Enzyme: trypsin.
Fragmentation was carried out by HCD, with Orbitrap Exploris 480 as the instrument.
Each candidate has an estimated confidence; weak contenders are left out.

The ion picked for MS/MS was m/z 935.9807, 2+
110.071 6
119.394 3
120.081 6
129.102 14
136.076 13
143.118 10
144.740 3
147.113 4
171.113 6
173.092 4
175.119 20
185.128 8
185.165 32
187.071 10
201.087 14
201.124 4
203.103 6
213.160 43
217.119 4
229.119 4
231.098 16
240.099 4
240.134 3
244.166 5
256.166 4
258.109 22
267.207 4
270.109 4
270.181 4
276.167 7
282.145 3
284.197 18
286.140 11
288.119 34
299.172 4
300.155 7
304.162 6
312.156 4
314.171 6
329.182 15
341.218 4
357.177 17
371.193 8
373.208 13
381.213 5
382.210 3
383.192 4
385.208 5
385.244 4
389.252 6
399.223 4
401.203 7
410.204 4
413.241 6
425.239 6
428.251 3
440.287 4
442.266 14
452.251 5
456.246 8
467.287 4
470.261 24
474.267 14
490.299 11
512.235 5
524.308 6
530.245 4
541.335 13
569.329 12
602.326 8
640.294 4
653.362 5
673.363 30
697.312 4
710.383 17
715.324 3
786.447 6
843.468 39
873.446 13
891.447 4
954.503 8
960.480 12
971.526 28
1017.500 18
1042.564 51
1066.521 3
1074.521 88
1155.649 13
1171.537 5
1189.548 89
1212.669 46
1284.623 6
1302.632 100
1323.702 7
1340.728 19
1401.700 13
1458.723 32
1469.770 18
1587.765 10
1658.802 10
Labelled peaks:
  1302.632 y12
  1189.548 y11
  1074.521 y10
  213.160 b2
  1458.723 y14
  185.165 a2
  470.261 b5
  258.109 internal AEG
  175.119 y1
  1017.500 y9
  284.197 b3
  357.177 internal AEGV
  710.383 y6
  442.266 a5
  201.087 internal AE
  136.076 imm Y
  873.446 y7
  1401.700 y13
  541.335 a6
  960.480 y8
  569.329 b6
  490.299 y4
  286.140 internal EGV
  1587.765 y15
  1658.802 y16
  187.071 internal EG
  371.193 internal LAEG
  185.128 internal LA
  276.167 y2
  413.241 b4
  314.171 internal LAE
  1284.623 y12-H2O
  389.252 y3
  1171.537 y11-H2O
  653.362 y5
  385.208 internal GVLD
  452.251 b5-H2O
  270.181 internal GVL
  385.244 a4
  399.223 internal EGVL
  240.099 internal AEG-H2O
  229.119 internal LD
  201.124 internal LD-CO
  173.092 internal AE-CO
Match: VLAEGVLDGGSYGYTLTR
Estimated confidence: 99%
Also possible: n/a
PTMs: none
Calculated mass: 1869.9472 Da
Intensity explained: 58%
Neutral mass: 1869.947 Da
Order taken from the database: V1-L2
Apparently also in the isolation window: TEGIEQGLAQGIAQGIER (2+, m/z 935.49): b2 231.098, b3 288.119, y2 304.162, b4 401.203, y4 474.267, b5 530.245, y5 602.326, y6 673.363, b7 715.324, y7 786.447, y8 843.468, y9 971.526, y10 1042.564, y11 1155.649, y12 1212.669, y13 1340.728, y14 1469.770